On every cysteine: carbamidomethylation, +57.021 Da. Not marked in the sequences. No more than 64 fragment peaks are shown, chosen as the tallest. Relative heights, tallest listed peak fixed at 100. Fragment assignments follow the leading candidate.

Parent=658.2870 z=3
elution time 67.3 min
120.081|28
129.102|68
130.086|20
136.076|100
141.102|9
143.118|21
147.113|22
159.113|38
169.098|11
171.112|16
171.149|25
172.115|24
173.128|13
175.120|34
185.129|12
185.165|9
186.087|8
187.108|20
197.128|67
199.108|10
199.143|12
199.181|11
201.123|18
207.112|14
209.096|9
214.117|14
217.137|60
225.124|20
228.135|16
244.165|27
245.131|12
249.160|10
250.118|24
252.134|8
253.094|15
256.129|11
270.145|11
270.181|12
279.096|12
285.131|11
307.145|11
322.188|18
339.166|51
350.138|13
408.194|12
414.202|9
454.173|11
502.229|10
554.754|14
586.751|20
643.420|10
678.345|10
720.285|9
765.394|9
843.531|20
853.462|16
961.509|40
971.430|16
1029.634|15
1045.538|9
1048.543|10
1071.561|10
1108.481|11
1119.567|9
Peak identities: y1-H2O = 129.102, y1-NH3 = 130.086, imm(Y) = 136.076, y1 = 147.113, a2 = 197.128, b2-H2O = 207.112, b2 = 225.124, y2 = 307.145, int(AIH) = 322.188, b3 = 339.166, int(YDA) = 350.138, y3 = 454.173, b4 = 502.229, y9++ = 586.751, y5 = 720.285, y8-CH4SO = 971.430, y9-CH4SO = 1108.481
Proposed peptide: [-17.0265]-QLNYDAIHDTVHEM[+15.9949]CK
Assignment confidence: 0.99
Elemental formula: C83H125N23O29S2 | Monoisotopic mass: 1971.8455 Da | Error: -3.2 ppm | Matched intensity: 39% | Bond coverage: 8 of 15 | Stretches of unproven order: Q1-L2, D5-I7, H8-V11, H12-E13

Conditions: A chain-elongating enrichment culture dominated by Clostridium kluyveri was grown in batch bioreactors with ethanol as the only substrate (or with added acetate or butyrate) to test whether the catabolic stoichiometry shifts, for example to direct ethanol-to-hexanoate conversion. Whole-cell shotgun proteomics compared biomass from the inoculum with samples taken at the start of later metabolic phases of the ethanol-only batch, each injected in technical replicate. Sample details: organism: Clostridium kluyveri-dominated enrichment culture; material: cell pellet; medium: mineral medium. Enzyme used for proteolysis: trypsin. Which instrument and fragmentation? Q Exactive and HCD.